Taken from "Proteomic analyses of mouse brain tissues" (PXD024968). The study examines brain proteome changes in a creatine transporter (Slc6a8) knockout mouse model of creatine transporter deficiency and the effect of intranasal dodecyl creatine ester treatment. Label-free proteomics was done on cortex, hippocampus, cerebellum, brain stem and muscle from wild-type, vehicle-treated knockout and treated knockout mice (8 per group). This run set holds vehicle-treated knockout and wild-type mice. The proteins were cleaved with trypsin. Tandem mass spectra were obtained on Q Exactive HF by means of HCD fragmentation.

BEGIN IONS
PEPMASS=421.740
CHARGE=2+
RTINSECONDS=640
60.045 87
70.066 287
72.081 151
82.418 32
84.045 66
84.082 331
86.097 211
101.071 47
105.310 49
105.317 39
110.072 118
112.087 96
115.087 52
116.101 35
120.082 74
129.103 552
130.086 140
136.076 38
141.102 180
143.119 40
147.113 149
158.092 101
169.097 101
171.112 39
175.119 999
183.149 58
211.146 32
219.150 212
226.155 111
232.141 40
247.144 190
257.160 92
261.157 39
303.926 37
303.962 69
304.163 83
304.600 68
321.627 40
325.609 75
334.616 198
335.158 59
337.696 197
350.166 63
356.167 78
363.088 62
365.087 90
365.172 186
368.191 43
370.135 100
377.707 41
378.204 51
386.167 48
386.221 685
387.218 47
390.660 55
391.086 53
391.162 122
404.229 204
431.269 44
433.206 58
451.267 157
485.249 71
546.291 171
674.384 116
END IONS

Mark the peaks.
m/z 175.119: y1
m/z 386.221: y6++
m/z 84.082: immonium K-NH3
m/z 70.066: immonium P
m/z 86.097: immonium L/I
m/z 337.696: y5++
m/z 141.102: a2
m/z 546.291: y4
m/z 674.384: y5
m/z 226.155: int. PK
m/z 158.092: y1-NH3
m/z 169.097: b2
m/z 112.087: immonium R-NH3
m/z 304.163: y2
m/z 84.045: immonium E-H2O
m/z 433.206: y3
m/z 377.707: y6-NH3++
m/z 261.157: b5-H2O++

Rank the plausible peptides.
APKLEER (confidence 99%)